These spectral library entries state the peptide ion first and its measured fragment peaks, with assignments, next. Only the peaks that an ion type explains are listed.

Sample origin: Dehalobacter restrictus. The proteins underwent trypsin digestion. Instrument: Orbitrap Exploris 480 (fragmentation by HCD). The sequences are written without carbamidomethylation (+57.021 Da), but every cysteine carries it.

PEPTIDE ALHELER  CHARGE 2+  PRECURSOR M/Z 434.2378
<pre>
[110.071,648] immonium H
[112.087,72] immonium R-NH3
[157.108,13] y1-H2O
[157.133,343] a2
[158.092,64] y1-NH3
[175.119,495] y1
[185.128,48] b2
[223.156,28] internal LH-CO
[239.114,49] internal HE-CO
[249.098,35] internal HE-H2O
[251.150,59] internal LH
[267.109,111] internal HE
[287.134,37] y2-NH3
[304.180,59] b3-H2O
[322.188,95] b3
[333.172,19] y5-H2O^2
[342.177,999] y5^2
[362.182,28] internal LHE-H2O
[380.193,40] internal LHE
[389.714,14] y6-H2O^2
[398.719,87] y6^2
[417.246,270] y3
[451.230,29] b4
[509.235,35] internal HELE
[528.278,83] y4-H2O
[546.288,692] y4
[666.320,29] y5-NH3
[683.347,524] y5
[796.435,27] y6
</pre>
Estimated probability: 0.99